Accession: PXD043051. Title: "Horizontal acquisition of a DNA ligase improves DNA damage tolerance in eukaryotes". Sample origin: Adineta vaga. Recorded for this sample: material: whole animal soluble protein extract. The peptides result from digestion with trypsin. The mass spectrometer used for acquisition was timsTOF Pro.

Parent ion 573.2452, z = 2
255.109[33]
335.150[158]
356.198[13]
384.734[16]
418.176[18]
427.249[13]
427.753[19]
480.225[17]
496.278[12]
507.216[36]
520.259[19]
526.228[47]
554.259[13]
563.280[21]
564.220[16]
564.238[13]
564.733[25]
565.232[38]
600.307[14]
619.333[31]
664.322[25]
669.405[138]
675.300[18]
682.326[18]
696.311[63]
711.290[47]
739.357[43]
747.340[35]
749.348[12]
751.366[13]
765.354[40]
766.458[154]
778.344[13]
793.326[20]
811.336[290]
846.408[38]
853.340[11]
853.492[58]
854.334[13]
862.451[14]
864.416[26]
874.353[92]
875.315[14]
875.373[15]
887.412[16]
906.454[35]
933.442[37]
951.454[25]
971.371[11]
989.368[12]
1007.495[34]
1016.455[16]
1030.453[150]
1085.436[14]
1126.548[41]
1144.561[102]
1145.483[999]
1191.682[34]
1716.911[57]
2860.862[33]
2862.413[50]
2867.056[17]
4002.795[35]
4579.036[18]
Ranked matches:
1. DRYFNDC(cam)R, high, 99%
Elemental formula: C47H68N16O16S
Calculated monoisotopic mass: 1144.4720 Da
Cleavages seen: 7 of 7
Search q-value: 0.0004
Neutral mass: 1144.476 Da
Order not fixed by the main ion series: none
Peak assignments: 335.150 (y2), 564.220 (y4), 711.290 (y5), 874.353 (y6), 1030.453 (y7), 696.311 (b5), 811.336 (b6), 971.371 (b7), 507.216 (y7-NH3++), 255.109 (b2-NH3), 418.176 (b3-NH3), 793.326 (b6-H2O), 564.238 (parent-H2O++), 564.733 (parent-NH3++), 1145.483 (parent)